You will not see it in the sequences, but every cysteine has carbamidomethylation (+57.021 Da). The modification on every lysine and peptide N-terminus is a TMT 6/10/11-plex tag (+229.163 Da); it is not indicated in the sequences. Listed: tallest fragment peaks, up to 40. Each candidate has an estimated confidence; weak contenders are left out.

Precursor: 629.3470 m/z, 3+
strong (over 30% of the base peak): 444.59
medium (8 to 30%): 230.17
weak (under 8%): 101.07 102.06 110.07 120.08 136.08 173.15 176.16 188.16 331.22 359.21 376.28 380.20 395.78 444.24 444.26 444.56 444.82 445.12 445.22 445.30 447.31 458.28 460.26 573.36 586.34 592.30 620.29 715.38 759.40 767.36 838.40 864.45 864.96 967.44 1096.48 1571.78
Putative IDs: {"ETCFAEEGKK": 0.90}
Monoisotopic mass: 1885.0224 Da; Precursor mass error: -1.7 ppm; Matched intensity: 22%; Source protein: Albumin (ALB, P02768); Location: 589-598; Observed mass: 1885.019 Da
Fragment ions:
y1	376.28
y3^2	395.78
b1	359.21
b2	460.26
b3	620.29
b4	767.36
b5	838.40
b6	967.44
b7	1096.48
a1	331.22
a3	592.30
imm. E	102.06
imm. F	120.08
cleaved tag	230.17

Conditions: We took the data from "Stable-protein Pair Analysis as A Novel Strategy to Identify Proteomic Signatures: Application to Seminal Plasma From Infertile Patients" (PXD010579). Source organism: Homo sapiens. The study sought seminal plasma proteome signatures of infertile men grouped by semen parameters (normozoospermic, asthenozoospermic, oligozoospermic, azoospermic; 4 each). It used TMT 10-plex quantification in two multiplex pools, each with 8 patient samples plus a pooled internal control, and analysed stable-protein pairs. The single deposited run is one multiplexed pool mixing several patient groups. Recorded for this sample: material: seminal plasma. The proteins were cleaved with trypsin. Spectra were recorded on LTQ Orbitrap Velos using HCD fragmentation.